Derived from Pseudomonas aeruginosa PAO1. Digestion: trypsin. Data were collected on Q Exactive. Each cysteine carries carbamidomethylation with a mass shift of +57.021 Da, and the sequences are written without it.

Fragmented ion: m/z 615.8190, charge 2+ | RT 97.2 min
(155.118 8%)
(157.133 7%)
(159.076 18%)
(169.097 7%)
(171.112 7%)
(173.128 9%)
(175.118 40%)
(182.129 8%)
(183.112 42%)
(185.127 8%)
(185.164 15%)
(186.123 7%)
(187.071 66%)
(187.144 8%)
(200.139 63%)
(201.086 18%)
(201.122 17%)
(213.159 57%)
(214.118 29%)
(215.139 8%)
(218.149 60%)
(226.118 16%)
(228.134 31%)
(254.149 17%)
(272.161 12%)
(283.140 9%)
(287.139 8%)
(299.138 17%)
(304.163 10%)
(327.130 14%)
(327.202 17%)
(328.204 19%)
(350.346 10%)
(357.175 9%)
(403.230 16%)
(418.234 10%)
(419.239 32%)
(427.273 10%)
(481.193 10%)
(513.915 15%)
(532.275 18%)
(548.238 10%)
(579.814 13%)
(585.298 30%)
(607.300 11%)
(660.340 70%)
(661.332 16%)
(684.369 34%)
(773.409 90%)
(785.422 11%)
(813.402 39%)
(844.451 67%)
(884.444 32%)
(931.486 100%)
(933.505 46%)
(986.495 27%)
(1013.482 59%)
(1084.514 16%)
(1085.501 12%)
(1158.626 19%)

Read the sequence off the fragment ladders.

The precursor has m/z 615.8190 and charge 2+, which gives a neutral mass of 1229.623 Da.

y series | from C-terminus | start H2O + H+ (19.018):
y1 175.118: +156.100 = R
y2 304.163: +129.045 = E
y3 403.230: +99.067 = V
y4 532.275: +129.045 = E
y5 660.340: +128.065 = Q
y6 773.409: +113.069 = L/I
y7 844.451: +71.042 = A
y8 931.486: +87.035 = S
Remainder from the last y ion to MH+: 299.14 = possibly L/I + W

Partial sequence: {299.14}SALQEVER. L stands for leucine or isoleucine, which have the same mass.

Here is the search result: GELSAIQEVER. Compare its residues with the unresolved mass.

Gap 299.14 -> GEL (299.148)
Peptide mass: 1229.625 Da (calculated).

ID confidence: 99%
Marked peaks: 159.076 [a2]; 175.118 [y1]; 187.071 [b2]; 272.161 [a3]; 287.139 [y2-NH3]; 304.163 [y2]; 357.175 [int. QEV]; 403.230 [y3]; 532.275 [y4]; 607.300 [parent-NH3²⁺]; 660.340 [y5]; 773.409 [y6]; 844.451 [y7]; 931.486 [y8]